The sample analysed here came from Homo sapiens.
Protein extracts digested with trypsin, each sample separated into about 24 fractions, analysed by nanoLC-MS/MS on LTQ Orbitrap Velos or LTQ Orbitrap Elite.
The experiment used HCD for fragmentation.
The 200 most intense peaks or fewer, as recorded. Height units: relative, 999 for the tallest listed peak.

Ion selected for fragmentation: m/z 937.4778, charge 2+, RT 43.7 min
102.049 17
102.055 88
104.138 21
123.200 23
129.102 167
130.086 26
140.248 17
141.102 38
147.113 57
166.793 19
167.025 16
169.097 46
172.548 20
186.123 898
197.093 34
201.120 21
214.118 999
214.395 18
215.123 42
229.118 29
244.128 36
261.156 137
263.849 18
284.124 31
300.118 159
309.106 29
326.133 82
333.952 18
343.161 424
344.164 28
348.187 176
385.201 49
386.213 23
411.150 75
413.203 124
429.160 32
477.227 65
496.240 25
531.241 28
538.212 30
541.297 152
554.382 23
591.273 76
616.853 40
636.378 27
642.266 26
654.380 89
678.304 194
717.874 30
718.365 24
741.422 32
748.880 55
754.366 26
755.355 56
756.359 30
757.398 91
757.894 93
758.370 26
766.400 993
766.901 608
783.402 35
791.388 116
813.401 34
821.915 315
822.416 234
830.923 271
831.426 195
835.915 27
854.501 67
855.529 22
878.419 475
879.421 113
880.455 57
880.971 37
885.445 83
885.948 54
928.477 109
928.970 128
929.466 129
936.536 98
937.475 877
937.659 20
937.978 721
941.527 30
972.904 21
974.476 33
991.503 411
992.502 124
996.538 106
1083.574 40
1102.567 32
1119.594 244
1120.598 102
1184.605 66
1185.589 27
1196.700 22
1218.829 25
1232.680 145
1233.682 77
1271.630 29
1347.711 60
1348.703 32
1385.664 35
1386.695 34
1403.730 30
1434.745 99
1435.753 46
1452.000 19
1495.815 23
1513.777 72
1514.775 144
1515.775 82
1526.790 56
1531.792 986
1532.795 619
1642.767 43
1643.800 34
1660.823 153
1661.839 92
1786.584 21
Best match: NVEPSDLKISLSNESNK 99%
Mods: none; Precursor mass error: -1.0 ppm; Share of listed intensity explained: 87%; From protein: Glycogen phosphorylase, liver form (PYGL, P06737); Taxon: Homo sapiens; Observed mass: 1872.941 Da; Residues the ladder does not order: none
Annotation: 102.055 [imm. E], 129.102 [y1-H2O+], 130.086 [y1-NH3+], 147.113 [y1+], 186.123 [a2+], 197.093 [b2-NH3+], 214.118 [b2+], 215.123 [b2+ 13C], 229.118 [internal VE], 244.128 [y2-NH3+], 261.156 [y2+], 300.118 [internal PSD], 326.133 [b3-NH3+], 343.161 [b3+], 344.164 [b3+ 13C], 348.187 [y3+], 413.203 [internal VEPS], 429.160 [internal EPSD], 477.227 [y4+], 541.297 [internal PSDLK], 591.273 [y5+], 642.266 [b6+], 654.380 [internal PSDLKI], 678.304 [y6+], 717.874 [y13++], 755.355 [b7+], 756.359 [b7+ 13C], 757.398 [y14-H2O++], 757.894 [y14-NH3++], 766.400 [y14++], 766.901 [y14++ 13C], 791.388 [y7+], 821.915 [y15-H2O++], 822.416 [y15-H2O++ 13C], 830.923 [y15++], 831.426 [y15++ 13C], 878.419 [y8+], 879.421 [y8+ 13C], 880.455 [y16++], 928.477 [p-H2O++], 937.475 [p++], 937.978 [p++ 13C], 974.476 [y9-NH3+], 991.503 [y9+], 992.502 [y9+ 13C], 996.538 [b9+], 1083.574 [b10+], 1102.567 [y10-NH3+], 1119.594 [y10+], 1120.598 [y10+ 13C], 1232.680 [y11+], 1233.682 [y11+ 13C], 1347.711 [y12+], 1348.703 [y12+ 13C], 1434.745 [y13+], 1435.753 [y13+ 13C], 1513.777 [y14-H2O+], 1514.775 [y14-NH3+], 1515.775 [y14-NH3+ 13C], 1531.792 [y14+], 1532.795 [y14+ 13C], 1643.800 [y15-NH3+], 1660.823 [y15+], 1661.839 [y15+ 13C]